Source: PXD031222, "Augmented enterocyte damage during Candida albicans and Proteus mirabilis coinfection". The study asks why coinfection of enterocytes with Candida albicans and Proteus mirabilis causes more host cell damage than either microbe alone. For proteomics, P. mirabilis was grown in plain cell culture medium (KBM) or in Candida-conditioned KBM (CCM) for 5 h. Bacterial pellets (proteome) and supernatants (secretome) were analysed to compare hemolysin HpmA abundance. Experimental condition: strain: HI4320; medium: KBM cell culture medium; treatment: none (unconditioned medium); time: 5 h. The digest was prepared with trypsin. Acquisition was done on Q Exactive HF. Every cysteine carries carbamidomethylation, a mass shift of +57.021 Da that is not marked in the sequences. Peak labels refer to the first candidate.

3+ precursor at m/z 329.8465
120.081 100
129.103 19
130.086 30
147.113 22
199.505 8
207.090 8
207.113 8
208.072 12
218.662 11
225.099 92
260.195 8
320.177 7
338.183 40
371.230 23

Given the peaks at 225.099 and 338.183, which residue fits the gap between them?
A difference of 113.084 is observed; it matches leucine or isoleucine (L/I), residue mass 113.084.

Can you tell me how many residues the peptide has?
It has 8 residues.

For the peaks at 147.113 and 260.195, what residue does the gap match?
The residue mass of leucine or isoleucine (L/I) is 113.084, which matches the gap of 113.082.

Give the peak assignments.
120.081 [F immonium] | 129.103 [y1-H2O] | 130.086 [y1-NH3] | 147.113 [y1] | 207.090 [b2-H2O] | 225.099 [b2] | 260.195 [y2] | 320.177 [b3-H2O] | 338.183 [b3] | 371.230 [y3-NH3]

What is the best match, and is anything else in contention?
  SHIFDQLK | 99%